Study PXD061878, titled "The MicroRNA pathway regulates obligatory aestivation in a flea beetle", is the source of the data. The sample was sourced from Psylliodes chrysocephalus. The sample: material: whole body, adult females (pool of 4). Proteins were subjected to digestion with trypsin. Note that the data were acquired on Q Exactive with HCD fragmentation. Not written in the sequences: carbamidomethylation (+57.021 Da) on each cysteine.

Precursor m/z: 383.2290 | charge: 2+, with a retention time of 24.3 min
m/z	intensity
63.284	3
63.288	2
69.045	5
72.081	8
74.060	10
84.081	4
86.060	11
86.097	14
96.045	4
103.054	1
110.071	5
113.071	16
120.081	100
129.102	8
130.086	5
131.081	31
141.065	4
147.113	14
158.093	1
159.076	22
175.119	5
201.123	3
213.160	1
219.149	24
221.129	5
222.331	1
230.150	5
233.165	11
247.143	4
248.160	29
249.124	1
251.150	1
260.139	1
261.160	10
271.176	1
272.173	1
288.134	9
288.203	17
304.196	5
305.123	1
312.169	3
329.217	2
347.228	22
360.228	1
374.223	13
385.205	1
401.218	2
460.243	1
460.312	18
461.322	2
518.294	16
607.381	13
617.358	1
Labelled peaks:
147.113 → y1 +K
248.160 → y2 +T
347.228 → y3 +V
460.312 → y4 +L
607.381 → y5 +F
304.196 → y5 2+
159.076 → b2 +GT
518.294 → b5 +FLV
129.102 → y1-H2O
130.086 → y1-NH3
230.150 → y2-H2O
329.217 → y3-H2O
141.065 → b2-H2O
288.134 → b3-H2O
401.218 → b4-H2O
131.081 → a2
374.223 → p-H2O 2+
201.123 → internal VT
213.160 → internal LV
221.129 → internal TF-CO
233.165 → internal FL-CO
249.124 → internal TF
261.160 → internal FL
360.228 → internal FLV
72.081 → Imm-V
74.060 → Imm-T
84.081 → Imm-K-NH3
86.097 → Imm-L/I
120.081 → Imm-F
Best match: GTFLVTK (0.98)
Chemical formula: C36H60N8O10 | Monoisotopic mass: 764.4432 Da | Explained intensity: 77% | Bond coverage: 5 of 6 | Organism: Psylliodes chrysocephalus | Stretches of unproven order: G1-T2